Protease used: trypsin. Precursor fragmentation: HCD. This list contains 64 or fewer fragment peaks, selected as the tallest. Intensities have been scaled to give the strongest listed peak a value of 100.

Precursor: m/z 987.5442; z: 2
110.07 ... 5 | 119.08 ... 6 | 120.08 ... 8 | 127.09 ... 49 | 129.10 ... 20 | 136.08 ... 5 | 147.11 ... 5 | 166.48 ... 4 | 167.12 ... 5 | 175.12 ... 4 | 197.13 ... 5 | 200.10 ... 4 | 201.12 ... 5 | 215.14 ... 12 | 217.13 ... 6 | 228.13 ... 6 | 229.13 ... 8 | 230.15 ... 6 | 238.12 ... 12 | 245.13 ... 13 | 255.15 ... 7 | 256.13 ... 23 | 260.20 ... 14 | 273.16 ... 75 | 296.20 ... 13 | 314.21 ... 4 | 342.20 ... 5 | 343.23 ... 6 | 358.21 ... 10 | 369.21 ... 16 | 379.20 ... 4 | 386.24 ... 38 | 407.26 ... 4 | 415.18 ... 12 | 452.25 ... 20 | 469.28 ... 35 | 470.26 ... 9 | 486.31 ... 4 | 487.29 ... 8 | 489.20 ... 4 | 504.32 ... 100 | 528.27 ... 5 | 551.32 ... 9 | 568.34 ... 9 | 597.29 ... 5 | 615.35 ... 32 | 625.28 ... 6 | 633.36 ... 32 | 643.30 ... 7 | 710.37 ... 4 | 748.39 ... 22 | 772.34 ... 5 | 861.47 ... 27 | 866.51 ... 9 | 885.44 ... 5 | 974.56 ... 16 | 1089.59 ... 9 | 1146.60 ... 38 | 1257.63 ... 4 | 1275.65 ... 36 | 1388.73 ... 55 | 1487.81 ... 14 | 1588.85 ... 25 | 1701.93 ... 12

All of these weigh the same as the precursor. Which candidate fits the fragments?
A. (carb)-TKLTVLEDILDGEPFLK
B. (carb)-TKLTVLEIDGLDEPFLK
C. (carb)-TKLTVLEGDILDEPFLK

Which one? C, (carb)-TKLTVLEGDILDEPFLK.

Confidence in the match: 0.90
Could also be: TK(carb)LTVLEGDILDEPFLK (prob. 0.05)
Assignments, taking the likeliest candidate:
mz,ion
120.08,immonium F
129.10,y(1)-H2O
147.11,y(1)
197.13,int LT-H2O
201.12,int TV
215.14,int LT
217.13,int PF-CO
245.13,int PF
255.15,b(2)-H2O
256.13,b(2)-NH3
260.20,y(2)
273.16,b(2)
296.20,int LTV-H2O
314.21,int LTV
342.20,int VLE
343.23,int KLT
358.21,int PFL
369.21,b(3)-NH3
386.24,b(3)
407.26,y(3)
415.18,int LEGD
469.28,b(4)-H2O
470.26,b(4)-NH3
486.31,y(4)-H2O
487.29,b(4)
489.20,int DEPF
504.32,y(4)
568.34,b(5)-H2O
615.35,y(5)-H2O
633.36,y(5)
748.39,y(6)
861.47,y(7)
974.56,y(8)
1089.59,y(9)
1146.60,y(10)
1257.63,y(11)-H2O
1275.65,y(11)
1388.73,y(12)
1487.81,y(13)
1588.85,y(14)
1701.93,y(15)